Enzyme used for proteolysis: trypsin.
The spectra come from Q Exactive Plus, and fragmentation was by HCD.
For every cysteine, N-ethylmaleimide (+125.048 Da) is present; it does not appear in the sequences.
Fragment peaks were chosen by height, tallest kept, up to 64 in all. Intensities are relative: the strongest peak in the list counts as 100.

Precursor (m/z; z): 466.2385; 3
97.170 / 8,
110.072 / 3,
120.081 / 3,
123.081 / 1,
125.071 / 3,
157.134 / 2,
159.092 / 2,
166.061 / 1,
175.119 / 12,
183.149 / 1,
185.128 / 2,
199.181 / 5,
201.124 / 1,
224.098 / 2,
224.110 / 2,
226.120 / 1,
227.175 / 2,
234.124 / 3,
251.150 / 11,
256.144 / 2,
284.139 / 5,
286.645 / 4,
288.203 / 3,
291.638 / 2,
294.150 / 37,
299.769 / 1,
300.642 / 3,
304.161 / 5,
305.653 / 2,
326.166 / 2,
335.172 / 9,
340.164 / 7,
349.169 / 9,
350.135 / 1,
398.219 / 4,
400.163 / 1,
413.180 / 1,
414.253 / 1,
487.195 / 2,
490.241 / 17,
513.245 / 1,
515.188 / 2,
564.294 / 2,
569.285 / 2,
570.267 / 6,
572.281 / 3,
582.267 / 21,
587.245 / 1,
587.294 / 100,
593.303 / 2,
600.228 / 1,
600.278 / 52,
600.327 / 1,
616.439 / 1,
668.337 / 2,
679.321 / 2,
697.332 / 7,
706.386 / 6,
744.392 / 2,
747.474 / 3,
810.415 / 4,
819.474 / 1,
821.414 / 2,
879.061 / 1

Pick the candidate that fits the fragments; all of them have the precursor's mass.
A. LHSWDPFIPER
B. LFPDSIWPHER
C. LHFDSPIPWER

Option: C; peptide: LHFDSPIPWER.

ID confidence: 99%
What each peak is:
175.119  y1
304.161  y2
490.241  y3
587.294  y4
294.150  y4++
251.150  b2
398.219  b3
513.245  b4
600.278  b5
300.642  b5++
697.332  b6
349.169  b6++
810.415  b7
569.285  y4-H2O
570.267  y4-NH3
582.267  b5-H2O
291.638  b5-H2O++
679.321  b6-H2O
340.164  b6-H2O++
572.281  a5
256.144  internal PW-CO
284.139  internal PW
350.135  internal FDS
400.163  internal HFD
413.180  internal PWE
487.195  internal HFDS
110.072  imm(H)
120.081  imm(F)
159.092  imm(W)